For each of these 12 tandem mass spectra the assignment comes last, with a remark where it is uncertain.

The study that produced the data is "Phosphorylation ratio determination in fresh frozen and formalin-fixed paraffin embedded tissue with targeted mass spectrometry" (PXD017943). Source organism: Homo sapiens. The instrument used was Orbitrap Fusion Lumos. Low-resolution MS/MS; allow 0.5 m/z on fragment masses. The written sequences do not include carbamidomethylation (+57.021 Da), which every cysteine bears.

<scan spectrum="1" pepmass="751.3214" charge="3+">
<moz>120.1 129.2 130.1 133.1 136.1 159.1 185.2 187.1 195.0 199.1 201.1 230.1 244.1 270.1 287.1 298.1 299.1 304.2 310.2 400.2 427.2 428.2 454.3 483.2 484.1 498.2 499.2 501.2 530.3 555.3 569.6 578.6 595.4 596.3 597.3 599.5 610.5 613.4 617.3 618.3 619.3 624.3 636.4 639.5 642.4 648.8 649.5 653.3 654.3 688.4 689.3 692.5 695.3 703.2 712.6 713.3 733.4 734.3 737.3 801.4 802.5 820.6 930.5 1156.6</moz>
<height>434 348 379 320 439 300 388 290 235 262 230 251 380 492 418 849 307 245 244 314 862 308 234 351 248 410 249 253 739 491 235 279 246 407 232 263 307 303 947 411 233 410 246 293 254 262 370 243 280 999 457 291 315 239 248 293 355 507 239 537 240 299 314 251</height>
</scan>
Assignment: QWEAGSAGAAS[+79.9663]PEELASPEER
How sure: 0.99
Protein: Kelch repeat and BTB domain-containing protein 11 (KBTBD11, O94819); Species: Homo sapiens
Fragment ions: 688.4 y6+, 617.3 y5+, 530.3 y4+, 801.4 y7+, 689.3 y6+ 13C, 287.1 a2+, 618.3 y5+ 13C, 733.4 y13++, 930.5 y8+, 159.1 imm(W), 820.6 y17-H3PO4++, 648.8 y12-H3PO4++, 642.4 b6-NH3+, 1156.6 y10+, 304.2 y2+, 802.5 y7+ 13C

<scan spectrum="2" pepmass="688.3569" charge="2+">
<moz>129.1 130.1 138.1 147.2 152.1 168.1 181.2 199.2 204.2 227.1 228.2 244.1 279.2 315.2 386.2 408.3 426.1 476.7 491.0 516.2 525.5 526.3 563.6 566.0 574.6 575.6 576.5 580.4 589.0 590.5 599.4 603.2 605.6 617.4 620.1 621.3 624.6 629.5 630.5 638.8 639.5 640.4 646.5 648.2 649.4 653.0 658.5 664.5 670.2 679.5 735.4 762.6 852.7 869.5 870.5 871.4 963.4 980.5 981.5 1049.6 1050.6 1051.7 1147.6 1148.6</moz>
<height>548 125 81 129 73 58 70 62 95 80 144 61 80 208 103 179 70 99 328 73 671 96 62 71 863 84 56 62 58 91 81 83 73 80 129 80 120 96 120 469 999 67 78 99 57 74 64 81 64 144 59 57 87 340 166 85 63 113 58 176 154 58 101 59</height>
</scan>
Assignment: no peptide assigned

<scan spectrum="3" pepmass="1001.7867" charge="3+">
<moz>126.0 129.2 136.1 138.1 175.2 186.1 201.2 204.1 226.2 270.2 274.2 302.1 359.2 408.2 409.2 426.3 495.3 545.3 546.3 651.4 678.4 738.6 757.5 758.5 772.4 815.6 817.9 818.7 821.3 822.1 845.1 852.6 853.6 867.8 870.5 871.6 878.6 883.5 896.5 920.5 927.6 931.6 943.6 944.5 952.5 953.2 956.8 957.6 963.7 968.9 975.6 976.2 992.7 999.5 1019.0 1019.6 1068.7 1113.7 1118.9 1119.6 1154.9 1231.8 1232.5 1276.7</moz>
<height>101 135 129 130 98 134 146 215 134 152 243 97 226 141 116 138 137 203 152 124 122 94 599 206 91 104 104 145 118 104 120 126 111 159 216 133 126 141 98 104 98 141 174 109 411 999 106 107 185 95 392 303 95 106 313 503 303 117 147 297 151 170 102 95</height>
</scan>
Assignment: LSSSS[+79.9663]PGATVSPSSSDAEYDKLPDADLAR
How sure: 0.65
Alternatives: LSS[+79.9663]SSPGATVSPSSSDAEYDKLPDADLAR (0.15); LSSS[+79.9663]SPGATVSPSSSDAEYDKLPDADLAR (0.15)
Same sequence; the site is what is uncertain.
Protein: Nuclear receptor coactivator 7 (NCOA7, Q8NI08); Species: Homo sapiens
Fragment ions for the leading candidate: 757.5 y7+, 975.6 y18++, 1019.0 y19++, 1068.7 y20++, 359.2 y3+, 870.5 y8+, 758.5 y7+ 13C, 545.3 y5+, 1231.8 y24++, 270.2 b3-H2O+, 1154.9 y22++, 201.2 b2+, 883.5 y16++, 871.6 y8+ 13C, 136.1 imm(Y), 1113.7 y10+, 815.6 b18-H3PO4++, 175.2 y1+, 1276.7 y11+

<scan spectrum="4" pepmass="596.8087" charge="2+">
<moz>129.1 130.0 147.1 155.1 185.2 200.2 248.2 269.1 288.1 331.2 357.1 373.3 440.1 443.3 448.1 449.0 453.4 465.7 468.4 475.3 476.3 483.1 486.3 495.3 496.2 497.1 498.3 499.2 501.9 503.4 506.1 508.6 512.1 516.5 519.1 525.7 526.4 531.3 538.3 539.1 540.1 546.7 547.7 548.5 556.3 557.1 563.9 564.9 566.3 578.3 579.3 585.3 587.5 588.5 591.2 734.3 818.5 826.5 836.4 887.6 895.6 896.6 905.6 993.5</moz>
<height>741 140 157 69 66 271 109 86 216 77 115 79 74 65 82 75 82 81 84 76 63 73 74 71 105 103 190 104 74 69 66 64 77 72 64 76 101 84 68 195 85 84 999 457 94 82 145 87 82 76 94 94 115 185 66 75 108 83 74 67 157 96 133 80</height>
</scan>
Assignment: AKS[+79.9663]SQHLLTK
How sure: 0.90
Protein: Vexin (VXN, Q8TAG6); Species: Homo sapiens
Fragment ions: 547.7 p-H3PO4++, 129.1 y1-H2O+, 200.2 b2+, 895.6 y8-H3PO4+, 147.1 y1+, 248.2 y2+, 896.6 y8-H3PO4+ 13C, 269.1 b3-H3PO4+, 826.5 y7+, 993.5 y8+, 734.3 b7-H3PO4+

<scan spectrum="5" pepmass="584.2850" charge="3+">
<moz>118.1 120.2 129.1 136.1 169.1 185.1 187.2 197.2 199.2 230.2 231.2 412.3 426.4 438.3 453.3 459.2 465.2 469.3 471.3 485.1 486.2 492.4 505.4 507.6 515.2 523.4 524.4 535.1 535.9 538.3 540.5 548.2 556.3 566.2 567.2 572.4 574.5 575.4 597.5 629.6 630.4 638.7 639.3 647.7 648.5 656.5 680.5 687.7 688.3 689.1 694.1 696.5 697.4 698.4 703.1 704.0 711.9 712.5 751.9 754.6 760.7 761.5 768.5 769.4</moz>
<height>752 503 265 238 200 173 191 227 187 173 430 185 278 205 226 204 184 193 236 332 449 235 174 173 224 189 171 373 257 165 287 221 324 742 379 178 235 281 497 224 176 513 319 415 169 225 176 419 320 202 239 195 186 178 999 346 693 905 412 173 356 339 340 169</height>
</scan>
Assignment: FDDHKGPTIS[+79.9663]LTQIV
How sure: 0.60
Alternatives: FDDHKGPT[+79.9663]ISLTQIV (0.35)
Same sequence; the site is what is uncertain.
Protein: V-type proton ATPase subunit S1 (ATP6AP1, Q15904); Species: Homo sapiens
Fragment ions for the leading candidate: 118.1 y1+, 711.9 b13-H3PO4++, 120.2 imm(F), 597.5 b11-H3PO4++, 231.2 y2+, 760.7 b13++, 768.5 b14-H3PO4++, 515.2 b4+

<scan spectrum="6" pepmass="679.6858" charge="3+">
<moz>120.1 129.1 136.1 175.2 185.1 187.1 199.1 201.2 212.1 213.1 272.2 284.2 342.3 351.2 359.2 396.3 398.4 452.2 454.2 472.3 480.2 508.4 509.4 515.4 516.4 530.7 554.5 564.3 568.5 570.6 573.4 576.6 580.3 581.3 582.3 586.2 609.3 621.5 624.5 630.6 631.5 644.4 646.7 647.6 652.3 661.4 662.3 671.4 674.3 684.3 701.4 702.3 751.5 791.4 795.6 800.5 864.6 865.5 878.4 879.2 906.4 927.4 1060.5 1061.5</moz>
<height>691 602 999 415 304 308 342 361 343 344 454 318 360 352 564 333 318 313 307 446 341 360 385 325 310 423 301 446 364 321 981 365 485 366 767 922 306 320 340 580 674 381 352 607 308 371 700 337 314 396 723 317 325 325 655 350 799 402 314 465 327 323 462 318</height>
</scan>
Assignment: KQS[+79.9663]PPLSLEIYQTLSPR
How sure: 0.90
Alternatives: KQSPPLS[+79.9663]LEIYQTLSPR (0.10)
Same sequence; the site is what is uncertain.
Protein: Stromal interaction molecule 2 (STIM2, Q9P246); Species: Homo sapiens
Fragment ions for the leading candidate: 136.1 imm(Y), 573.4 y5+, 864.6 y7+, 701.4 y6+, 129.1 b2++, 359.2 y3+, 1060.5 b9+, 272.2 y2+, 472.3 y4+, 175.2 y1+, 865.5 y7+ 13C, 396.3 a3+, 1061.5 b9+ 13C, 702.3 y6+ 13C

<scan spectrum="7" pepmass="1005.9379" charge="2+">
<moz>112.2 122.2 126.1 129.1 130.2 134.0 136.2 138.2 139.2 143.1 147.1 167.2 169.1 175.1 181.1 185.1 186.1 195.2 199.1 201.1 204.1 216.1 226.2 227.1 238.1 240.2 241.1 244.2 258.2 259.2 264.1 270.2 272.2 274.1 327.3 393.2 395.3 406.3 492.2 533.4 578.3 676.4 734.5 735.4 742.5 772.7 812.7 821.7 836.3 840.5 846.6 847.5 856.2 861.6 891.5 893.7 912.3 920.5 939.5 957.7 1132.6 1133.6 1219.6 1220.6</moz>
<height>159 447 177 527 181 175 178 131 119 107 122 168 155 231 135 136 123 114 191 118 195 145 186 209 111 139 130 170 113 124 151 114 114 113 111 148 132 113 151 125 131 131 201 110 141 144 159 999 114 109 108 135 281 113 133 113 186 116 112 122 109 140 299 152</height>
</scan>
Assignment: TTS[+79.9663]PPEVSGYSYEKTER
How sure: 0.80
Alternatives: T[+79.9663]TSPPEVSGYSYEKTER (0.10); TT[+79.9663]SPPEVSGYSYEKTER (0.05)
Same sequence; the site is what is uncertain.
Protein: Microtubule-associated protein 1B (MAP1B, P46821); Species: Homo sapiens
Fragment ions for the leading candidate: 821.7 y14++, 1219.6 y10+, 175.1 y1+ or a2+, 912.3 y7+, 136.2 imm(Y), 1220.6 y10+ 13C, 185.1 b2-H2O+, 533.4 y4+, 272.2 b3-H3PO4+, 1132.6 y9+

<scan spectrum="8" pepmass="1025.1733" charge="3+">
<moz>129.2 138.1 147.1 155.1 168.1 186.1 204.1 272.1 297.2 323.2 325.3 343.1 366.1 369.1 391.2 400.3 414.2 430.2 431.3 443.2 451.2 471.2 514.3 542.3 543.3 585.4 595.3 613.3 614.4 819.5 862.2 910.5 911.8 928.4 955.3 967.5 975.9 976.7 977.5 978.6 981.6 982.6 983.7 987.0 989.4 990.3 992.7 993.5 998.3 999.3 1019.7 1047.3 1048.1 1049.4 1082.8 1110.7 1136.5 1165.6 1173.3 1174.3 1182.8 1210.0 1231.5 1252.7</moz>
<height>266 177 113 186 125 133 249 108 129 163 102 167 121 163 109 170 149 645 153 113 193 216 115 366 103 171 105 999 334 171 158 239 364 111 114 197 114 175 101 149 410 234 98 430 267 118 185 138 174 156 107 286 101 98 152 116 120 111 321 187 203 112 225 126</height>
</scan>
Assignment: no reliable match

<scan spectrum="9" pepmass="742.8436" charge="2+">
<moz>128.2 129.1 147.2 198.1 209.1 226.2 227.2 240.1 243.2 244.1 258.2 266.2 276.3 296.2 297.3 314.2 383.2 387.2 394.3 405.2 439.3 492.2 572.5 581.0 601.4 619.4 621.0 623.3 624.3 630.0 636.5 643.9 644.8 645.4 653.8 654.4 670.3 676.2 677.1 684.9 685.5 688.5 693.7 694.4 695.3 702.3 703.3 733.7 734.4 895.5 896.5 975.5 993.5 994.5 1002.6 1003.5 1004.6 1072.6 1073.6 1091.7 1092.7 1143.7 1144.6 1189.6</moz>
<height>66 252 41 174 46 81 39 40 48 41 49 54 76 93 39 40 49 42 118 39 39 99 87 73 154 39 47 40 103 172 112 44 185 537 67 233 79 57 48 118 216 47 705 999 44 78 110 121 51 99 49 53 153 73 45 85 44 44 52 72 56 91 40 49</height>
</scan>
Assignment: AGPEHPAMVRPS[+79.9663]R
How sure: 0.95
Protein: Ras-interacting protein 1 (RASIP1, Q5U651); Species: Homo sapiens
Fragment ions: 693.7 p-H3PO4++, 129.1 b2+, 198.1 a3+, 630.0 y11-H3PO4++, 993.5 y8+, 733.7 p-H2O++, 895.5 y8-H3PO4+, 492.2 b5+, 1143.7 b11+, 572.5 b11++, 226.2 b3+, 994.5 y8+ 13C, 975.5 y8-H2O+, 209.1 b3-NH3+, 244.1 y2-H3PO4+, 1144.6 b11+ 13C, 439.3 y3+

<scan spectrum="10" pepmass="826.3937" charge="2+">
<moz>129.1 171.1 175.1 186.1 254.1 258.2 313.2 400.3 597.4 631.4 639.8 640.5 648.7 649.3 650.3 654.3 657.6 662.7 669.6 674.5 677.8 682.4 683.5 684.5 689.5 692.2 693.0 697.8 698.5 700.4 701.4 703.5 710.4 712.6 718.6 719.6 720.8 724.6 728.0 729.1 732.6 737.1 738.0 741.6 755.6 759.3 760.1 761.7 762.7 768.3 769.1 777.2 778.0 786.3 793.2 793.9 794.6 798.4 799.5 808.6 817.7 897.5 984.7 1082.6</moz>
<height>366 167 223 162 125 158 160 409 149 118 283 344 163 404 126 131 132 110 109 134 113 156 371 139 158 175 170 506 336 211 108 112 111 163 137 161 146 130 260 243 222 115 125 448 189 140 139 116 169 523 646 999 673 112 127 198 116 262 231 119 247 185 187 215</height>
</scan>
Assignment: VASPSQGQVGSSS[+79.9663]PKR
How sure: 0.90
Alternatives: VASPSQGQVGSS[+79.9663]SPKR (0.05)
Same sequence; the site is what is uncertain.
Protein: Plakophilin-4 (PKP4, Q99569); Species: Homo sapiens
Fragment ions for the leading candidate: 697.8 y13++, 741.6 y14++ or y6+, 400.3 y3+, 649.3 y12++ or y13-H3PO4++, 798.4 y7+, 817.7 p-H2O++, 175.1 y1+, 1082.6 y10+, 700.4 y7-H3PO4+, 755.6 b8+, 984.7 y10-H3PO4+, 897.5 y8+, 171.1 b2+, 258.2 b3+, 654.3 y5+, 701.4 y7-H3PO4+ 13C

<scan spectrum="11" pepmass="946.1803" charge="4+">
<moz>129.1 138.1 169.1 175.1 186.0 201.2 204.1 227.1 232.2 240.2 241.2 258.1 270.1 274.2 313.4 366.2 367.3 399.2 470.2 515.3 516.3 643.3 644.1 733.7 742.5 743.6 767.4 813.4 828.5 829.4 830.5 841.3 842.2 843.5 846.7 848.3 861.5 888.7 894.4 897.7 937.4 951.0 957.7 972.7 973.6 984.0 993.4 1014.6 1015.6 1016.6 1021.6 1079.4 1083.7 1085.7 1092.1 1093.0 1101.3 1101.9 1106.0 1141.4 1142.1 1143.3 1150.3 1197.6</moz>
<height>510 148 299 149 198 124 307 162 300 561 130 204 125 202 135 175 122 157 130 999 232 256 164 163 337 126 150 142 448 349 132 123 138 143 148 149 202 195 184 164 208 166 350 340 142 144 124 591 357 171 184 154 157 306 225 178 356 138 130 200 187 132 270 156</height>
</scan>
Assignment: EKPTDTEGLEGS[+79.9663]PEKHEPSAVPATEAGEGQQPWGR
How sure: 0.70
Alternatives: EKPTDT[+79.9663]EGLEGSPEKHEPSAVPATEAGEGQQPWGR (0.10); EKPTDTEGLEGSPEKHEPS[+79.9663]AVPATEAGEGQQPWGR (0.10); EKPT[+79.9663]DTEGLEGSPEKHEPSAVPATEAGEGQQPWGR (0.05)
Same sequence; the site is what is uncertain.
Protein: Protein phosphatase 1 regulatory subunit 12B (PPP1R12B, O60237); Species: Homo sapiens
Fragment ions for the leading candidate: 515.3 y4+, 1014.6 y9+, 240.2 b2-H2O+, 828.5 y7+, 1015.6 y9+ 13C, 1101.3 b21-H3PO4++, 957.7 y8+, 972.7 b18-H3PO4++ or b17++, 742.5 y14++, 1085.7 y10+, 232.2 y2+, 1150.3 b21++, 643.3 y5+, 516.3 y4+ 13C, 258.1 b2+, 1021.6 b18++, 175.1 y1+, 984.0 y19++, 841.3 b8-NH3+

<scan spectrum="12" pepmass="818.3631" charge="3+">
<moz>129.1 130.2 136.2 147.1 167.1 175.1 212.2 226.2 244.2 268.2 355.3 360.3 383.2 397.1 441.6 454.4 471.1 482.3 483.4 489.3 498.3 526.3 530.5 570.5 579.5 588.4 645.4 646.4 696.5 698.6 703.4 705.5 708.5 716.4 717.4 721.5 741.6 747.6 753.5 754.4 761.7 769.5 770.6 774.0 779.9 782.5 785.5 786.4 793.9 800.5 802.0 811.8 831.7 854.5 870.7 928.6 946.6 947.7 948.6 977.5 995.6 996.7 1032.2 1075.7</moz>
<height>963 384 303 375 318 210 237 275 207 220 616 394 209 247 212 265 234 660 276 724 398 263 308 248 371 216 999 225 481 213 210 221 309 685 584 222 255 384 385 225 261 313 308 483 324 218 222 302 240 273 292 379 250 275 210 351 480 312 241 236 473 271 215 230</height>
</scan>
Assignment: KSEHPESSLS[+79.9663]SEEETAGVENVK
How sure: 0.50
Alternatives: KSEHPESSLSS[+79.9663]EEETAGVENVK (0.40)
Same sequence; the site is what is uncertain.
Protein: Receptor-type tyrosine-protein phosphatase N2 (PTPRN2, Q92932); Species: Homo sapiens
Fragment ions for the leading candidate: 645.4 y6+, 489.3 y4+, 716.4 y7+, 482.3 b4+, 946.6 y9+, 995.6 b9+, 498.3 b9++, 360.3 y3+, 147.1 y1+, 947.7 y9+ 13C, 708.5 b6+, 483.4 b4+ 13C, 800.5 y8-NH3+, 996.7 b9+ 13C, 454.4 a4+, 570.5 y5-H2O+, 977.5 b9-H2O+ or y18-H2O++, 1075.7 y10+, 705.5 b13-H3PO4++, 588.4 y5+